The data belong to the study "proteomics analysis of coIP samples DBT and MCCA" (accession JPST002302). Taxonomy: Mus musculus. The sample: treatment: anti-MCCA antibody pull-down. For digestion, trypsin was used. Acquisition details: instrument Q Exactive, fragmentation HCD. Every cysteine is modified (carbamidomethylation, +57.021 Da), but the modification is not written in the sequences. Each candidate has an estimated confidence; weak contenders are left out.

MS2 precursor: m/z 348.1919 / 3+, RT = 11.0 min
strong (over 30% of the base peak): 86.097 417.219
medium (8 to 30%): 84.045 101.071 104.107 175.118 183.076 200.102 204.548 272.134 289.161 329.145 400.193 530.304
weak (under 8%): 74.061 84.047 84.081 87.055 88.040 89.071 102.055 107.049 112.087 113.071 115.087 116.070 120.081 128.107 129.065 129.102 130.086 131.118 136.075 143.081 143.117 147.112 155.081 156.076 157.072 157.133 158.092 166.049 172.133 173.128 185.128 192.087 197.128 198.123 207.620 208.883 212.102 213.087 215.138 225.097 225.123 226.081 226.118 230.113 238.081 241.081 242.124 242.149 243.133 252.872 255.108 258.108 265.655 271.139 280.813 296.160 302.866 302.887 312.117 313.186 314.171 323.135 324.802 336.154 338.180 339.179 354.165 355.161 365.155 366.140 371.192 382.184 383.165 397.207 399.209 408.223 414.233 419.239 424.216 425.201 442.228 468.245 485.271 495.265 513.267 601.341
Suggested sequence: AQEIALQNR
Estimated probability: 99%
Molecular formula: C43H75N15O15; Theoretical neutral mass: 1041.5567 Da; Mass error: -2.7 ppm; Matched intensity: 69%; Bonds covered: 7 of 8; Protein's organism: Mus musculus; Observed mass: 1041.554 Da; Residues the ladder does not order: A1-Q2
Labelled peaks:
84.045  immonium E-H2O
86.097  immonium L/I
87.055  immonium N
101.071  immonium Q
102.055  immonium E
112.087  immonium R-NH3
157.133  int(IA-CO)
158.092  y1-NH3
175.118  y1
183.076  b2-NH3
185.128  int(IA)
200.102  b2
215.138  int(EI-CO)
225.123  int(EI-H2O)
230.113  int(QE-CO)
242.149  int(LQ)
243.133  int(EI)
258.108  int(QE)
265.655  y4++
272.134  y2-NH3
289.161  y2
296.160  int(EIA-H2O)
312.117  b3-NH3
313.186  int(ALQ)
314.171  int(EIA)
329.145  b3
371.192  int(QEI)
399.209  y3-H2O
400.193  y3-NH3
414.233  a4
417.219  y3
424.216  b4-H2O
425.201  b4-NH3
442.228  b4
485.271  a5
513.267  b5
530.304  y4
601.341  y5